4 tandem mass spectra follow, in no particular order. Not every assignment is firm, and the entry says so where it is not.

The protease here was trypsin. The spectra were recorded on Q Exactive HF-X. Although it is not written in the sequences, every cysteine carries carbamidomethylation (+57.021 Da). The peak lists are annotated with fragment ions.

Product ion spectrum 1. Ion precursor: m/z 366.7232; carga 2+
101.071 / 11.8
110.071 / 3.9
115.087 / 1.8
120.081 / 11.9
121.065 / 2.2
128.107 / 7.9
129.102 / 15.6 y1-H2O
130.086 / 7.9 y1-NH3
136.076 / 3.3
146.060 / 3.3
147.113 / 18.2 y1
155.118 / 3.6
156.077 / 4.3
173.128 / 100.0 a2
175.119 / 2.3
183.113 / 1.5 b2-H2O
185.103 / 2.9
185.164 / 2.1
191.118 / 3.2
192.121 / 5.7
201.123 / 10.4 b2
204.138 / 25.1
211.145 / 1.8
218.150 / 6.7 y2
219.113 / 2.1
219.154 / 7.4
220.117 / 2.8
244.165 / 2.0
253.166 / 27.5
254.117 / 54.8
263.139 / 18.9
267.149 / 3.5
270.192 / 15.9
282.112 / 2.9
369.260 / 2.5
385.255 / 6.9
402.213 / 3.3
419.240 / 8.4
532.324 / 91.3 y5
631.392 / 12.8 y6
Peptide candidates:
#1 TVRGTAK, probability 0.50
#2 other, probability 0.50

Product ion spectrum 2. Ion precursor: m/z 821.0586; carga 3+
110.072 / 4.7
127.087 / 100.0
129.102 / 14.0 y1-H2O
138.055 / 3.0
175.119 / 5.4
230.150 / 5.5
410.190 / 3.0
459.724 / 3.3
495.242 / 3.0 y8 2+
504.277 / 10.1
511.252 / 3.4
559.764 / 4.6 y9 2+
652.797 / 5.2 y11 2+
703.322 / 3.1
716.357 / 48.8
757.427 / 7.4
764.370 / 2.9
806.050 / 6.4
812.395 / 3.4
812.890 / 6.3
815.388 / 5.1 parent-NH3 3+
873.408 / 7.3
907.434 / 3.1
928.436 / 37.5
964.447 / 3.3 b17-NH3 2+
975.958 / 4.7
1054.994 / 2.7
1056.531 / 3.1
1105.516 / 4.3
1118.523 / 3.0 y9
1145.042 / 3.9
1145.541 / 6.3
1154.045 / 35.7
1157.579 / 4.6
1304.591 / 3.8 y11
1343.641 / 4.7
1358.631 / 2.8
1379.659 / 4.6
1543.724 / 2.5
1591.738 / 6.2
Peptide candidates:
#1 YQAEIPDRLAEGESDNRNQQK, probability 0.60
#2 other, probability 0.40

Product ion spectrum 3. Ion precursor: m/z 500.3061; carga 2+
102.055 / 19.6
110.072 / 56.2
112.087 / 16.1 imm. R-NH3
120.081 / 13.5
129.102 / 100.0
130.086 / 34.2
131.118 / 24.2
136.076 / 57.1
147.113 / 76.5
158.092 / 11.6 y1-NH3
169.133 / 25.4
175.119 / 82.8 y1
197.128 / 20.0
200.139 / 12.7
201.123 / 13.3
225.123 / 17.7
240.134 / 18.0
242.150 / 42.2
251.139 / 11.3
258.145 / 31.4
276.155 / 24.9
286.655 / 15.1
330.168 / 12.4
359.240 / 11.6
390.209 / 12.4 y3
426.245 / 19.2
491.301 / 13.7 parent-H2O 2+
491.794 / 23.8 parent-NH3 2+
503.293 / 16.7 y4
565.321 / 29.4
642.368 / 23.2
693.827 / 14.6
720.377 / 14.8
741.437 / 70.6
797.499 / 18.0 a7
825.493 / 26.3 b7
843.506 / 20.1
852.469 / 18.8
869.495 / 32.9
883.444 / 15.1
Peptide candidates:
#1 QRVLISQR, probability 0.55
#2 RQLTVVGAR, probability 0.05
#3 other, probability 0.40

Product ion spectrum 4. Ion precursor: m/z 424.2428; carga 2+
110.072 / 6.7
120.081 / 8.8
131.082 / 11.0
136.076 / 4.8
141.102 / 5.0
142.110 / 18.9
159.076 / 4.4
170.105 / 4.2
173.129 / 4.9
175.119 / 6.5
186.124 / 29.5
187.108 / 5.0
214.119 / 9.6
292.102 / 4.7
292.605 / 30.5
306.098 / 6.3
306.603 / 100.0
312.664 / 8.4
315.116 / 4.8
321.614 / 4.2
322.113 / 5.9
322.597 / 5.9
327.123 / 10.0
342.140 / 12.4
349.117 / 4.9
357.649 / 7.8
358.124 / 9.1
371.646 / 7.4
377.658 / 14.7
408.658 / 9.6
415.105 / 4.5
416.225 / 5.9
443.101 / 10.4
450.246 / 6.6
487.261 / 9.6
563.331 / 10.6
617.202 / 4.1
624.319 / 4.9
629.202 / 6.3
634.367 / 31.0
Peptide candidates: none found